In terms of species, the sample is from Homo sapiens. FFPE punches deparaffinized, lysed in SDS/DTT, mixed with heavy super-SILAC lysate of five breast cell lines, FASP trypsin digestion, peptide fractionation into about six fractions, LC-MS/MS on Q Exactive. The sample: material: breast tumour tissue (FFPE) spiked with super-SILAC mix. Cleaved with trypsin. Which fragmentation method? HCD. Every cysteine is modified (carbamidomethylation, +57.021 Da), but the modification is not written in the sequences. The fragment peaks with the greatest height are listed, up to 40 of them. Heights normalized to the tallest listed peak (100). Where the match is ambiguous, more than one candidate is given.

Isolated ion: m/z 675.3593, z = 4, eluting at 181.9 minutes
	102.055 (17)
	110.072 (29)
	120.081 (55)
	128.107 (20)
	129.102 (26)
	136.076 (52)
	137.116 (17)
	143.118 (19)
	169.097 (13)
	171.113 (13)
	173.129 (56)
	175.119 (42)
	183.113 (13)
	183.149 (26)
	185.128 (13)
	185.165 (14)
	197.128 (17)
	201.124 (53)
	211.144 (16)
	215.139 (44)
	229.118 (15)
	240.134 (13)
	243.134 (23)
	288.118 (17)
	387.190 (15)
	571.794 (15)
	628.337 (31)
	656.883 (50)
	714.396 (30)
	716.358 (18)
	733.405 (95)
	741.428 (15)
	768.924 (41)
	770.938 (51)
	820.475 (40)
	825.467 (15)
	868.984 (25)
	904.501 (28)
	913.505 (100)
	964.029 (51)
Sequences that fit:
  ELYVAADEASIAPILAEAQAHFGRR [90%]
PTMs: none; Share of listed intensity explained: 60%; Backbone bonds with an ion: 9 of 24; Protein match: FAD synthase (FLAD1, Q8NFF5); Position in protein: 283-307; Measured neutral mass: 2697.408 Da
Ion assignments: 102.055 (a1), 110.072 (imm. H), 120.081 (imm. F), 136.076 (imm. Y), 143.118 (internal VA-CO), 169.097 (internal AP), 171.113 (internal VA), 173.129 (internal SI-CO), 175.119 (y1), 183.113 (internal SI-H2O), 183.149 (internal PI-CO), 185.128 (internal IA), 201.124 (internal SI), 211.144 (internal PI), 215.139 (a2), 243.134 (b2), 288.118 (internal EAS), 571.794 (y10^2), 628.337 (y11^2), 733.405 (y13^2), 768.924 (y14^2), 825.467 (y15^2), 868.984 (y16^2), 904.501 (y17^2)